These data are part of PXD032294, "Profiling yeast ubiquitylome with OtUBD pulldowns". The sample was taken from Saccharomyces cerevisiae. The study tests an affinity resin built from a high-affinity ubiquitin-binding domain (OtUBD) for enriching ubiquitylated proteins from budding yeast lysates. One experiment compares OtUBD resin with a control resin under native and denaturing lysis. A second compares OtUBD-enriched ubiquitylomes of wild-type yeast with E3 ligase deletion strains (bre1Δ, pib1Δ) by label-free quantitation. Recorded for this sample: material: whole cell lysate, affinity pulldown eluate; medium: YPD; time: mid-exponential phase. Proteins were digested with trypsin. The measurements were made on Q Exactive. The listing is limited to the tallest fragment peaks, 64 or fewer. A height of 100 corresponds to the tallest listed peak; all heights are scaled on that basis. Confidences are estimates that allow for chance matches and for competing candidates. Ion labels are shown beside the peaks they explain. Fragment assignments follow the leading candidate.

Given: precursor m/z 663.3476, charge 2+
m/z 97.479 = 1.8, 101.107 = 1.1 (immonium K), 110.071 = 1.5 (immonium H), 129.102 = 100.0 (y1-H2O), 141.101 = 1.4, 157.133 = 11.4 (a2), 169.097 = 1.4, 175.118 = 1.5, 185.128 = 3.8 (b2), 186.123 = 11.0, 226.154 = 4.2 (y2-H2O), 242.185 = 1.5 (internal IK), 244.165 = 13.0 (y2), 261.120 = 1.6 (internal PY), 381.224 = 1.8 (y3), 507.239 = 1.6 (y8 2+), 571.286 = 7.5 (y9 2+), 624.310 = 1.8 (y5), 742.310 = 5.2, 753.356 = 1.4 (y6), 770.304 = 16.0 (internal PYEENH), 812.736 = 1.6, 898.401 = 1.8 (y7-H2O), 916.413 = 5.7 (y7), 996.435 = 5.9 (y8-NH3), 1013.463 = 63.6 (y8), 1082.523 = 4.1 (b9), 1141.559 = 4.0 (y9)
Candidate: AIKPYEENHPK 0.99
Modified residues: none
Chemical formula: C60H92N16O18
Calculated mass: 1324.6776 Da
Precursor mass error: +2.3 ppm
Intensity explained: 91%
Bond coverage: 7 of 10
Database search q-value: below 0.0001
Protein: Signal transduction protein MDG1 (MDG1, P53885)
Position in protein: 195-205
Order taken from the database: A1-I2, E7-N8, P10-K11